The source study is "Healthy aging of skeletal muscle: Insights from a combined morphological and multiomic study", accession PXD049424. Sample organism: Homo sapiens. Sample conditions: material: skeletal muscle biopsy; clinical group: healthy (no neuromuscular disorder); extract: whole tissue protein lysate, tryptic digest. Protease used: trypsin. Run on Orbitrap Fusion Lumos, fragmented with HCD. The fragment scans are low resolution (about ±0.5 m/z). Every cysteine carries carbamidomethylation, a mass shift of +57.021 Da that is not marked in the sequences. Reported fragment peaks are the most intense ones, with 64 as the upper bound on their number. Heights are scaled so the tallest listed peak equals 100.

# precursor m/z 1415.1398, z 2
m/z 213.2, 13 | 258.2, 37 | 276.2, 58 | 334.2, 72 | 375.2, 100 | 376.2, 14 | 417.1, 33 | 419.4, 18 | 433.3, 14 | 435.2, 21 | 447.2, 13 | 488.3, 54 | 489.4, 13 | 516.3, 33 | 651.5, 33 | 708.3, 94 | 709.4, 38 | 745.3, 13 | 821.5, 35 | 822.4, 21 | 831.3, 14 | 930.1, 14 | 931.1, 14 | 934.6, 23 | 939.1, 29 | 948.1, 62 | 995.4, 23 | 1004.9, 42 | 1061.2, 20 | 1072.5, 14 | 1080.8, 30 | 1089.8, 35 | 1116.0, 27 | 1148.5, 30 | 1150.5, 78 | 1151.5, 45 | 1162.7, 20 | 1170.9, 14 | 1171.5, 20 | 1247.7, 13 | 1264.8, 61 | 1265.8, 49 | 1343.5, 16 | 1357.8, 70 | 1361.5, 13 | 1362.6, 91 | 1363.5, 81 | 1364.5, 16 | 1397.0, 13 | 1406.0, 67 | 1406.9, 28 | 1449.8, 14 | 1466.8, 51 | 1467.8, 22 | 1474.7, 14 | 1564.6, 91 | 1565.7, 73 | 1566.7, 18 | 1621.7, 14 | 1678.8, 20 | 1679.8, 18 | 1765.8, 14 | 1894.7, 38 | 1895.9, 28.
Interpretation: DSMTVCWN[+0.9840]RPDSDGGSEIIGYIVEK
P(correct): 95%
Lower-ranked matches: none in contention
PTMs: deamidation on N8
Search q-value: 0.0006
Taxon: Homo sapiens
Stretches of unproven order: S2-M3, C6-N8, P10-D11, S12-D13, S16-E17, E24-K25
Fragment annotation:
m/z 276.2: y2
m/z 375.2: y3
m/z 488.3: y4
m/z 651.5: y5
m/z 708.3: y6
m/z 821.5: y7
m/z 934.6: y8
m/z 1150.5: y10
m/z 1264.8: y12
m/z 1466.8: y14
m/z 1678.8: y16
m/z 1148.5: y20²⁺
m/z 1357.8: y24²⁺
m/z 334.2: b3
m/z 435.2: b4
m/z 995.4: b8
m/z 1004.9: b18²⁺
m/z 1171.5: b21²⁺
m/z 258.2: y2-H2O
m/z 1247.7: y12-NH3
m/z 1449.8: y14-NH3
m/z 516.3: b5-H2O
m/z 1406.0: prec-H2O²⁺
m/z 376.2: y3 13C
m/z 489.4: y4 13C
m/z 709.4: y6 13C
m/z 822.4: y7 13C
m/z 1265.8: y12 13C
m/z 1467.8: y14 13C